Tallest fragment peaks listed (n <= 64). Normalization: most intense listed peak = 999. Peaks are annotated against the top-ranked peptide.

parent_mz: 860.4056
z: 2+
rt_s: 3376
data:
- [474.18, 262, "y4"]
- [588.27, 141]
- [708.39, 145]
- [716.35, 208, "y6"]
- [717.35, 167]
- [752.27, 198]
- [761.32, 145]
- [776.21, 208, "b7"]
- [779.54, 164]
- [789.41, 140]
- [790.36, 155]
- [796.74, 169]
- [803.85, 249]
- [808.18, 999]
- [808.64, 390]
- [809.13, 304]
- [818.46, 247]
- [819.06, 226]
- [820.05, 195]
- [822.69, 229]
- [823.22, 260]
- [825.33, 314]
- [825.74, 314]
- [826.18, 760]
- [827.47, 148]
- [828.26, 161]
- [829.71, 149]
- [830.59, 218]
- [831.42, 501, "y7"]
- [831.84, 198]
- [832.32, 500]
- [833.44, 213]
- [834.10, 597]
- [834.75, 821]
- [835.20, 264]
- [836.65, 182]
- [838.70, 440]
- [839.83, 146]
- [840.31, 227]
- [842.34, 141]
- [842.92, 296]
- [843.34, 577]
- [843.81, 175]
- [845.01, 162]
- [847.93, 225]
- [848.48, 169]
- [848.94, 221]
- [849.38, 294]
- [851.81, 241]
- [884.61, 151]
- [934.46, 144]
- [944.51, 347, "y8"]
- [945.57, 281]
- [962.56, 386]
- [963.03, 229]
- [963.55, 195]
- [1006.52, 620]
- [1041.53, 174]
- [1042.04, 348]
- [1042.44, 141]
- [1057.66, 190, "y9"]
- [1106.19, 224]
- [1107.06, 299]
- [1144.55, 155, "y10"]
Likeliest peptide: SEAC[Carbamidomethyl]QSLLDELNNAR
Certainty: 0.90
Elemental formula: C68H114N22O28S
Precursor error: +4.2 ppm
Bonds covered: 6 of 14
Precursor neutral mass: 1718.797 Da

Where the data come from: Sample source (organism): Arabidopsis thaliana. Experimental condition: strain: Col-0; material: seedlings; time: 12 days growth; extract: Strep-Tactin affinity purification of TST-AGO1 complexes. The protease here was trypsin. Instrument = Orbitrap Fusion; fragmentation = CID. Fragment masses are of low resolution, good to about 0.5 m/z.